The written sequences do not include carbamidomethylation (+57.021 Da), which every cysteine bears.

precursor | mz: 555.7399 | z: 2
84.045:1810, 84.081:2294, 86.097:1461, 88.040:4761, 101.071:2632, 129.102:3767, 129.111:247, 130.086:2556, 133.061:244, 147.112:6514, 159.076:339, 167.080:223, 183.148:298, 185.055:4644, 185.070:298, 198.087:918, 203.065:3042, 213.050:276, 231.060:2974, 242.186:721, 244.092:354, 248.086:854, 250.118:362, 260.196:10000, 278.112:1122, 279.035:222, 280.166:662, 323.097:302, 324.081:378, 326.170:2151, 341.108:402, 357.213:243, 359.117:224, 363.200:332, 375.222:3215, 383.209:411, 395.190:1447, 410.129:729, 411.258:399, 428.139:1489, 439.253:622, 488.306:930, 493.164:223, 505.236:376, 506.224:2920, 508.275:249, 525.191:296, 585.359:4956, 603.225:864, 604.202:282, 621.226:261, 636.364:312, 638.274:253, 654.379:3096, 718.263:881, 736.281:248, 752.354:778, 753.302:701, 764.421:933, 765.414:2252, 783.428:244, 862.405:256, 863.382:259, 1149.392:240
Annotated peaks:
* 147.112 = y(1)
* 260.196 = y(2)
* 375.222 = y(3)
* 488.306 = y(4)
* 585.359 = y(5)
* 752.354 = y(6)
* 231.060 = b(2)
* 359.117 = b(3)
* 129.102 = y(1)-18
* 130.086 = y(1)-17
* 242.186 = y(2)-18
* 357.213 = y(3)-18
* 654.379 = y(6)-98
* 862.405 = y(7)-18
* 863.382 = y(7)-17
* 213.050 = b(2)-18
* 341.108 = b(3)-18
* 428.139 = b(4)-98
* 525.191 = b(5)-98
* 638.274 = b(6)-98
* 753.302 = b(7)-98
* 88.040 = a(1)
* 203.065 = a(2)
* 244.092 = internal-DQ
* 326.170 = internal-PLD
* 439.253 = internal-PLDI
* 493.164 = internal-S[Phospho]PLD
* 84.045 = Imm-Q-17
* 84.081 = Imm-K-17
* 86.097 = Imm-L/I
* 101.071 = Imm-Q
Candidate: DDQS[Phospho]PLDIK (high, 99%)
Chemical formula: C43H72N11O21P | Calculated mass: 1109.4642 Da | Matched intensity: 72% | Cleavages seen: 7 of 8 | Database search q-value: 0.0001 | From protein: Microtubule-associated protein 2 (Map2, P15146) | Location: 1048-1056 | Species: Rattus norvegicus | Measured neutral mass: 1109.465 Da | Residues whose order the peaks leave open: none

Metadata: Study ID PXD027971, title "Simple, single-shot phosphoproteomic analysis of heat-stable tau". The study's record names Macaca mulatta and Rattus norvegicus. Protein digestion was performed with trypsin. Acquisition instrument: Q Exactive.